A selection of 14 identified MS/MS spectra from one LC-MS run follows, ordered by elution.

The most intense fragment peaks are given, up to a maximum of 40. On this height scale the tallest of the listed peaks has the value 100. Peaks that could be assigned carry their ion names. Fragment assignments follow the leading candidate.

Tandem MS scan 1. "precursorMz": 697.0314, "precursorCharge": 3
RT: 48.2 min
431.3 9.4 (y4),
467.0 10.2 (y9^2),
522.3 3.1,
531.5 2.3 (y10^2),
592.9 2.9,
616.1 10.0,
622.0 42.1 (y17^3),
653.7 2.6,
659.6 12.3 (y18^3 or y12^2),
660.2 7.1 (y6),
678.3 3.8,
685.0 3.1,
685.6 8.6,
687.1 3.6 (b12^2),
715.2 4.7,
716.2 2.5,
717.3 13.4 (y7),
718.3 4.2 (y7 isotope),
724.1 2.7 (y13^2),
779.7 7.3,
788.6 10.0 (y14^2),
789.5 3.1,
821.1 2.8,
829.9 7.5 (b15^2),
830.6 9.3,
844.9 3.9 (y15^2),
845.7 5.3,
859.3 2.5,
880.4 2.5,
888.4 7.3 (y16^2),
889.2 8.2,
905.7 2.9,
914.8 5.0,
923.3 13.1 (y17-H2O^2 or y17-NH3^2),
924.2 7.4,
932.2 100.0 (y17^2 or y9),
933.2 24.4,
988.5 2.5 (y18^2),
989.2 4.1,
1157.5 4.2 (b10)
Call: ILSSIEQKEESKGNDVNAK [99%]
Calculated monoisotopic mass: 2088.0699 Da; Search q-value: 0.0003; Protein's organism: Pisum sativum; Precursor neutral mass: 2088.072 Da

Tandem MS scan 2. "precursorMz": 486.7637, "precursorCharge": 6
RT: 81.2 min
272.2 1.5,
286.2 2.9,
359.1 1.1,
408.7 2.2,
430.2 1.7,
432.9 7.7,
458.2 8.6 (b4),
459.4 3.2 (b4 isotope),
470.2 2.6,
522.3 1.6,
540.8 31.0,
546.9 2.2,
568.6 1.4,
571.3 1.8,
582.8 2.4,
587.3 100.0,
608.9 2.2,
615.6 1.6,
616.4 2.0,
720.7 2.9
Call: IMNVIGEPIDEKGELKTEHFLPIHR [90%]
Calculated monoisotopic mass: 2914.5375 Da; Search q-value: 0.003; Protein's organism: Pisum sativum; Precursor neutral mass: 2914.539 Da

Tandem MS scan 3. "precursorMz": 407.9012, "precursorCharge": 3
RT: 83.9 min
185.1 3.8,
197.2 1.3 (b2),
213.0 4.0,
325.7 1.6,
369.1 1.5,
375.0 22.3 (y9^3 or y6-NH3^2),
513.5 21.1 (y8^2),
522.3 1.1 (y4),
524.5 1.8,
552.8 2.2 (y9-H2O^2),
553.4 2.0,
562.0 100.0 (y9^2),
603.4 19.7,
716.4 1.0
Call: VPFLDKDFIK [90%]
Calculated monoisotopic mass: 1220.6805 Da; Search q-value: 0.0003; Precursor neutral mass: 1220.682 Da

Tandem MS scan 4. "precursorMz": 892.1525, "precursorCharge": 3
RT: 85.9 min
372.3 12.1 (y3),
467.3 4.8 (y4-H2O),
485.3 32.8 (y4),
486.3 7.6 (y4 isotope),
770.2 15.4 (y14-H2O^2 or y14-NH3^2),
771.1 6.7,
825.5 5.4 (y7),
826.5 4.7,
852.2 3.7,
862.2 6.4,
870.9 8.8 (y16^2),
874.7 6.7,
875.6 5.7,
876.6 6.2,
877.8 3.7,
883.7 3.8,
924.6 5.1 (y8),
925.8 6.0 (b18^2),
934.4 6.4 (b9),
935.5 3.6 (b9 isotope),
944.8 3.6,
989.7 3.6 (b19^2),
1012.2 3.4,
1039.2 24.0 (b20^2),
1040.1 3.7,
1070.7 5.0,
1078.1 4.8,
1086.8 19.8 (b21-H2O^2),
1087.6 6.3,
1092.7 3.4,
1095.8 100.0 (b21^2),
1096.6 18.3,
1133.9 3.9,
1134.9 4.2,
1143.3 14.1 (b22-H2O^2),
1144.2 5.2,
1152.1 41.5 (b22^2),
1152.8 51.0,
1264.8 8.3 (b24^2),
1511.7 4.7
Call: AIAIMSHPIPSTNDSQSVQVILPQK [90%]
Calculated monoisotopic mass: 2673.4160 Da; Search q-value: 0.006; Protein's organism: Pisum sativum; Precursor neutral mass: 2673.436 Da

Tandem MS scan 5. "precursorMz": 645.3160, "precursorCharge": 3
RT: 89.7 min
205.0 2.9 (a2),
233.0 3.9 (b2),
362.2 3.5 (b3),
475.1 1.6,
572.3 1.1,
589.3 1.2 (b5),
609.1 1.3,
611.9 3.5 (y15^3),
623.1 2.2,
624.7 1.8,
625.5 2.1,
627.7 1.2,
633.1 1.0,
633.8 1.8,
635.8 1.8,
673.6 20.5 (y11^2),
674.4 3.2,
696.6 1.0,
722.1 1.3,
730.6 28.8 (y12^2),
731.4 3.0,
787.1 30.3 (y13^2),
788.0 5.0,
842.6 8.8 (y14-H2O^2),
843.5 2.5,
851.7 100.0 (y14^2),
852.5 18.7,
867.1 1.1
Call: TMEINPENSIMEELRK [90%]
Calculated monoisotopic mass: 1932.9285 Da; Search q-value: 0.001; Protein's organism: Pisum sativum; Precursor neutral mass: 1932.926 Da

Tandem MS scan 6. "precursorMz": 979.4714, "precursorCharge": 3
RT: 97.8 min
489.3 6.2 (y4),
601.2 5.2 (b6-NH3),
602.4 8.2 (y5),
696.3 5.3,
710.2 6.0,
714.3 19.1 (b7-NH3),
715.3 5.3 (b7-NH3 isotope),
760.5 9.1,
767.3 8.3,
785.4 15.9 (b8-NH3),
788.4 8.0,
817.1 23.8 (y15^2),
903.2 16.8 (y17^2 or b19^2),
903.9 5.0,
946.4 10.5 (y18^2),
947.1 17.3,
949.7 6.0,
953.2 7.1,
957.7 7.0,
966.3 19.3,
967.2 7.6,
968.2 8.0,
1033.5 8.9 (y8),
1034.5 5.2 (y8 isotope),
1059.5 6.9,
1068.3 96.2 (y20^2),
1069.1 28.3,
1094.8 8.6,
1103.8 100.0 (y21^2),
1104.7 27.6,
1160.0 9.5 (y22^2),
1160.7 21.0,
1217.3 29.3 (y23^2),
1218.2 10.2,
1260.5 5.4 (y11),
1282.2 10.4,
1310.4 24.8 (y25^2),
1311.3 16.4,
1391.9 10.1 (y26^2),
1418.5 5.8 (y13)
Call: GPYGENLAWGSGDITGTGAVNMWIGEKR [99%]
Calculated monoisotopic mass: 2935.3923 Da; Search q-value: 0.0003; Precursor neutral mass: 2935.392 Da

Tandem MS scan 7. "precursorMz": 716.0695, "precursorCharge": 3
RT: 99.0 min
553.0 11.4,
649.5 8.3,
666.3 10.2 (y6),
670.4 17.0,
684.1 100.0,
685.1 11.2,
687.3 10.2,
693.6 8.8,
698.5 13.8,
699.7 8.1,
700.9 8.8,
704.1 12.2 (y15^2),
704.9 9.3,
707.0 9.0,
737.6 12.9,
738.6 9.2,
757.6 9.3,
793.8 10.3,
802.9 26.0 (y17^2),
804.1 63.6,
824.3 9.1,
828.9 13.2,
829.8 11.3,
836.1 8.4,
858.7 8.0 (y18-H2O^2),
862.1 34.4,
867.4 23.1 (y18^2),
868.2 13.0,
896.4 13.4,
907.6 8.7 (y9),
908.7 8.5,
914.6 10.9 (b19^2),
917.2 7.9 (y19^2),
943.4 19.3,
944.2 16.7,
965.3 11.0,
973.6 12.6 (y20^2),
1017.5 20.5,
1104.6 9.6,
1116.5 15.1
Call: SILVEPTGGNTGIGLAYIAATK [90%]
Calculated monoisotopic mass: 2145.1681 Da; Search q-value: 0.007; Precursor neutral mass: 2145.187 Da

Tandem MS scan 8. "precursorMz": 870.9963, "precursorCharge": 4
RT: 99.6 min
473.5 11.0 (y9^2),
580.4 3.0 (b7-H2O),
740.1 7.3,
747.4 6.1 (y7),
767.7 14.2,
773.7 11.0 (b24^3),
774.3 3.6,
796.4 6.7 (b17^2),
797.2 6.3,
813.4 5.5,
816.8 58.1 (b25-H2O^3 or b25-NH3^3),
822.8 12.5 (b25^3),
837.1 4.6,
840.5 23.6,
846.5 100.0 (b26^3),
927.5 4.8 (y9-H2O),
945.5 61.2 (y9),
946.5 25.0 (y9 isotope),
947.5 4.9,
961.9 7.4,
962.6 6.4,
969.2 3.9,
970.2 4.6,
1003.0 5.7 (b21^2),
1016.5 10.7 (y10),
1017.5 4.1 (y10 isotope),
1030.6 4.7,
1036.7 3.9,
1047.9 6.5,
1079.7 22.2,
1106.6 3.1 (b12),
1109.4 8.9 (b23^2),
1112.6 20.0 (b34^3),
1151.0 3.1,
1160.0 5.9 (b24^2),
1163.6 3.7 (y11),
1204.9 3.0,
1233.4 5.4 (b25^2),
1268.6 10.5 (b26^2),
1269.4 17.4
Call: IGGIGTVPVGRVETGVVKPGMLVTFAPTGLTTEVK [90%]
Calculated monoisotopic mass: 3479.9426 Da; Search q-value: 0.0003; Precursor neutral mass: 3479.956 Da

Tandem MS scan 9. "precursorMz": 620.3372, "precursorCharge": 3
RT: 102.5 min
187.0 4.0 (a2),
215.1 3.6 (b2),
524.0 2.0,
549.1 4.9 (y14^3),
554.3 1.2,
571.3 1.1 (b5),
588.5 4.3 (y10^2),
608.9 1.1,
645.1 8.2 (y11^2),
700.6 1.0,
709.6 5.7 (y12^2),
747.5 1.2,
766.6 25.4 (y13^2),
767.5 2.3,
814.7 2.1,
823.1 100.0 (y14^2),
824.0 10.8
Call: TLLNELEVVEGMKLDR [90%]
Calculated monoisotopic mass: 1857.9870 Da; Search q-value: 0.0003; Precursor neutral mass: 1857.990 Da

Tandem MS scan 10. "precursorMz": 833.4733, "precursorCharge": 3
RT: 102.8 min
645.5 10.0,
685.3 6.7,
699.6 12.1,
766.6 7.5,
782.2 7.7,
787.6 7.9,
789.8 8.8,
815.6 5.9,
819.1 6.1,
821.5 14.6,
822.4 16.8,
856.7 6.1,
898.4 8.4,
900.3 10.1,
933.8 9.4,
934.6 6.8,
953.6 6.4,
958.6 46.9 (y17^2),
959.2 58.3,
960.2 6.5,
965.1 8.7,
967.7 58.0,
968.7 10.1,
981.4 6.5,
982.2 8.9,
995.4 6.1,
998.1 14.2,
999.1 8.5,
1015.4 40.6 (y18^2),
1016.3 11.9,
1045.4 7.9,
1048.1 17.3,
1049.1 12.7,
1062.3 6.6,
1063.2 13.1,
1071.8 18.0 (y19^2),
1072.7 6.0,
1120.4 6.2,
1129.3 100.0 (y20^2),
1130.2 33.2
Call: LQDILPSIIHQLGPDNLENLKK [90%]
Calculated monoisotopic mass: 2497.3904 Da; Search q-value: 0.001; Precursor neutral mass: 2497.398 Da

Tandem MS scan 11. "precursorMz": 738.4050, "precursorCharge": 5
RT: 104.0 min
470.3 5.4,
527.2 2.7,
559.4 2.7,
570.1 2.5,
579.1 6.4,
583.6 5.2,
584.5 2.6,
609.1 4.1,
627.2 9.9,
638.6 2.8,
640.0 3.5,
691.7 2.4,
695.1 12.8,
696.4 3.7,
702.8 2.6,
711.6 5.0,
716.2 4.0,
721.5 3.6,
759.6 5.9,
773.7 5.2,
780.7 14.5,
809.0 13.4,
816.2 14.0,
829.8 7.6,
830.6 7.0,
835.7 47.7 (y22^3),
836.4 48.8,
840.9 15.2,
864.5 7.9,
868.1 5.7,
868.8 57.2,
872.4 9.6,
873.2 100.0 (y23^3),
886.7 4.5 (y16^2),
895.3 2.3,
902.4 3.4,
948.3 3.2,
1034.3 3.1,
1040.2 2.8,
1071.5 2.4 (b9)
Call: SLEQIYLHSLPIKEHQIIDTLVGPTLKDEVMK [90%]
Calculated monoisotopic mass: 3686.9957 Da; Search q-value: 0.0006; Precursor neutral mass: 3686.989 Da

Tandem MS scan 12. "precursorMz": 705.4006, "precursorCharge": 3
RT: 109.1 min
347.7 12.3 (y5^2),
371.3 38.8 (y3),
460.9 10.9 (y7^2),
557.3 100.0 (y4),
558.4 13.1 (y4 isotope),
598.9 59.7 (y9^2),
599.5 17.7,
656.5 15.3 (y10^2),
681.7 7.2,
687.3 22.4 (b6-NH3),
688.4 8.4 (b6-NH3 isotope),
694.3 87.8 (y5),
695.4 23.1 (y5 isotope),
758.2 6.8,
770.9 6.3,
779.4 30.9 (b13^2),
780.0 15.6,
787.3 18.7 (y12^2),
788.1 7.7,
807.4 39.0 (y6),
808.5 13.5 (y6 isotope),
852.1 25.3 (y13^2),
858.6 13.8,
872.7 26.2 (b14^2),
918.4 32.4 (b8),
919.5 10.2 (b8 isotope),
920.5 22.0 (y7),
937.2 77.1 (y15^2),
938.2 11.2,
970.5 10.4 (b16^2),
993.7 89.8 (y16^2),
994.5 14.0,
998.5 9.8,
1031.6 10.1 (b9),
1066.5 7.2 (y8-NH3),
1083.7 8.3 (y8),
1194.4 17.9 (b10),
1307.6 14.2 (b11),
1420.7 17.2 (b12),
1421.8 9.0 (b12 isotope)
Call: KLGLEYVDLYLIHWPVR [99%]
Calculated monoisotopic mass: 2113.1724 Da; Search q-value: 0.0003; Precursor neutral mass: 2113.180 Da

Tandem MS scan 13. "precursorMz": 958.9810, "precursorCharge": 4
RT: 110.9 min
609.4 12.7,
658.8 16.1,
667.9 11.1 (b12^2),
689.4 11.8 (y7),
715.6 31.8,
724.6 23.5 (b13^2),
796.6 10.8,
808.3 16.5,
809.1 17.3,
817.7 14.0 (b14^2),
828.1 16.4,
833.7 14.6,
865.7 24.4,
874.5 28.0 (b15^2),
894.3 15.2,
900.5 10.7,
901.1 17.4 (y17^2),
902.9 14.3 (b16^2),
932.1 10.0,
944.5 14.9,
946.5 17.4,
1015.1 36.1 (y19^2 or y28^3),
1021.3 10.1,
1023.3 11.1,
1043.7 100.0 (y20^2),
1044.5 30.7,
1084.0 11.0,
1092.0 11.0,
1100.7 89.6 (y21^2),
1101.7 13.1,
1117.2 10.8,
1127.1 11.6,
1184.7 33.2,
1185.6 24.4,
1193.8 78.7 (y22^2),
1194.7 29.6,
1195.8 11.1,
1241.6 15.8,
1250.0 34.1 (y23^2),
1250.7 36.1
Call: TFNEALDKSQTVIWNGPMGVFEFDKFAAGTEAIAK [90%]
Calculated monoisotopic mass: 3831.8818 Da; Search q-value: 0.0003; Protein's organism: Pisum sativum; Precursor neutral mass: 3831.895 Da

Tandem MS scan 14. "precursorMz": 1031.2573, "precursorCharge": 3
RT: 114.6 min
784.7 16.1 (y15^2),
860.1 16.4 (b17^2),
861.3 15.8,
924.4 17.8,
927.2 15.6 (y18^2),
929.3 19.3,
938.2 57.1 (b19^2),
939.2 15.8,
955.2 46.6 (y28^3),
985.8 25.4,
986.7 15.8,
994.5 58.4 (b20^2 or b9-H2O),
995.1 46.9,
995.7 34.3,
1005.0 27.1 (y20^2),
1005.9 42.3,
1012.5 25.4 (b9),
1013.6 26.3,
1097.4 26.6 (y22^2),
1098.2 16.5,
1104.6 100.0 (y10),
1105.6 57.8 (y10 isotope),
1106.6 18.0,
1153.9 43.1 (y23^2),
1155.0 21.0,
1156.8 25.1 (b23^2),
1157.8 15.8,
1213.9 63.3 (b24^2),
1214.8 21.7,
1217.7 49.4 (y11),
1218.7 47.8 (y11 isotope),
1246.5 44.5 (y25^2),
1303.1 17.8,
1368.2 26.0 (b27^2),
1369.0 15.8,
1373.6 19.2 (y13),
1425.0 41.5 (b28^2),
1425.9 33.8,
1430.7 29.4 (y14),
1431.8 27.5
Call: NDEELGKLLAGVTIAHGGVLPNINPVLLPK [99%]
Calculated monoisotopic mass: 3090.7441 Da; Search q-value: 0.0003; Precursor neutral mass: 3090.750 Da

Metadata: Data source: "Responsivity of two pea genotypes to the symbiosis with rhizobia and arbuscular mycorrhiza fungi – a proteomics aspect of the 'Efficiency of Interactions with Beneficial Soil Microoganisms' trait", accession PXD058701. Taxon: Lathyrus oleraceus. Recorded for this sample: strain: k-3358 (low responsive); material: root; treatment: non-inoculated control; time: 4 weeks growth; medium: non-sterile soil. Proteins were proteolysed with trypsin. Fragmentation was carried out by CID, with LTQ Orbitrap as the instrument. MS2 resolution: low (0.5 m/z tolerance).